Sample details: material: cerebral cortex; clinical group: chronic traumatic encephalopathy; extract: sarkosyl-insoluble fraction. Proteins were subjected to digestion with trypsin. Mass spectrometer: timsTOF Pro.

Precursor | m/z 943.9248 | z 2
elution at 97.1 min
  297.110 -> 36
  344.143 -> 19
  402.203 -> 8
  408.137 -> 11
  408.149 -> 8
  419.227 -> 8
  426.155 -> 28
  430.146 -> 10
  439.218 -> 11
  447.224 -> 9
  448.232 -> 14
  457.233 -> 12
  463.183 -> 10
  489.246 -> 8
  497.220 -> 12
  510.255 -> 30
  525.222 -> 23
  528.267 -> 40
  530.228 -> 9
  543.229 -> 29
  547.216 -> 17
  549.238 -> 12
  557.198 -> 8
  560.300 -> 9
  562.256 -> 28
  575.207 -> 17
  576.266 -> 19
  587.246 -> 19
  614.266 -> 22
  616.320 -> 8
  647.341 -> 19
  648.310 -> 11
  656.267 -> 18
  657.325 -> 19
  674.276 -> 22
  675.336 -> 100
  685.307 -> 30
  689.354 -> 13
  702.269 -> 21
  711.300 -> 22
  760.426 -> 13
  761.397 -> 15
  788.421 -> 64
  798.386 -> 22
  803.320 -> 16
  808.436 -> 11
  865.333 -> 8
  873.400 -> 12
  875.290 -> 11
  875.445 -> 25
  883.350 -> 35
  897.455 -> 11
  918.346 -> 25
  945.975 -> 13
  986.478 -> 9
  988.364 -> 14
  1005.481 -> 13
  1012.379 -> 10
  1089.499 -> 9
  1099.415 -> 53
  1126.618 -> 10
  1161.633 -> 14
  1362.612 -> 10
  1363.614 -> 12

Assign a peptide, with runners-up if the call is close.
EVIDAFISEN(+0.98)GWVEDY [probable]

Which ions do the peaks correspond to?
675.336 b6; 788.421 b7; 1099.415 y9; 528.267 b5; 297.110 y2; 883.350 y7; 510.255 b5-H2O; 426.155 y3; 875.445 b8; 525.222 y4; 711.300 y5; 657.325 b6-H2O; 647.341 a6; 344.143 int. VED; 760.426 a7; 1363.614 b12 M+1; 457.233 b4; 439.218 b4-H2O; 408.137 y3-H2O; 1362.612 b12; 1012.379 y8; 986.478 b9-H2O; 530.228 int. WVED; 447.224 int. IDAF; 419.227 int. AFIS; 865.333 y7-H2O

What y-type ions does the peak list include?
y2, y3, y4, y5, y7, y8 and y9.